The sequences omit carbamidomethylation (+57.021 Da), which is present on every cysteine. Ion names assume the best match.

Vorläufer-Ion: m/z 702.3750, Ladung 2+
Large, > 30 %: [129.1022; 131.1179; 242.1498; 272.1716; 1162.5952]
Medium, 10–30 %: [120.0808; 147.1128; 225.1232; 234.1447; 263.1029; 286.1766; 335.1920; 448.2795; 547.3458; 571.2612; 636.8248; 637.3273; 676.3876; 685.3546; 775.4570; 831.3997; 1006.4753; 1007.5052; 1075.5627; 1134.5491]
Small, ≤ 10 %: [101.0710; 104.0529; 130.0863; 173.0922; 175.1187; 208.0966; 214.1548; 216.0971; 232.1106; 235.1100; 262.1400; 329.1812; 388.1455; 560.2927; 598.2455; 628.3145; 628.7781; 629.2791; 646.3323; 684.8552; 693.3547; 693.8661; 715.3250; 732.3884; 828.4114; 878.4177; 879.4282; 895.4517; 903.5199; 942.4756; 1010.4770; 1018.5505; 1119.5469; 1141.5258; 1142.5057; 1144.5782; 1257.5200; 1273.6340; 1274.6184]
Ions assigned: {"101.0710": "immonium Q", "129.1022": "y1-H2O", "130.0863": "y1-NH3", "147.1128": "y1", "214.1548": "a2", "216.0971": "int. QS", "225.1232": "b2-NH3", "234.1447": "y2", "242.1498": "b2", "329.1812": "b3", "335.1920": "y3", "388.1455": "int. QSGD", "448.2795": "y4", "547.3458": "y5", "636.8248": "y12-H2O(2+)", "637.3273": "y12-H2O(2+) isotope", "676.3876": "y6", "693.8661": "precursor-NH3(2+)", "775.4570": "y7", "903.5199": "y8", "1018.5505": "y9", "1075.5627": "y10", "1144.5782": "y11-H2O", "1162.5952": "y11", "1273.6340": "y12-NH3"}
Assignment: LQSGDQVEVLTSK
Reliability: 0.99
Molecular formula: C59H102N16O23
Intensity explained: 53%
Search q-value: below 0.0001
Measured neutral mass: 1402.735 Da
Residues the ladder does not order: L1-Q2
Apparently also in the isolation window: FDMDYNKDIDK (2+, m/z 702.31): y2 262.1400, b2 263.1029, y6 732.3884, y7 895.4517, y8 1010.4770, y9 1141.5258

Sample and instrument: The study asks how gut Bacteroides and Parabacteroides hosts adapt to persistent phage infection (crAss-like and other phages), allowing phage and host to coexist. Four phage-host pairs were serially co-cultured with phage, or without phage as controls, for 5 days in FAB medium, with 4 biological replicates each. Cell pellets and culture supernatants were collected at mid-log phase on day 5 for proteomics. The digesting enzyme was trypsin. Instrument used: Orbitrap Exploris 480. Fragmentation used: HCD.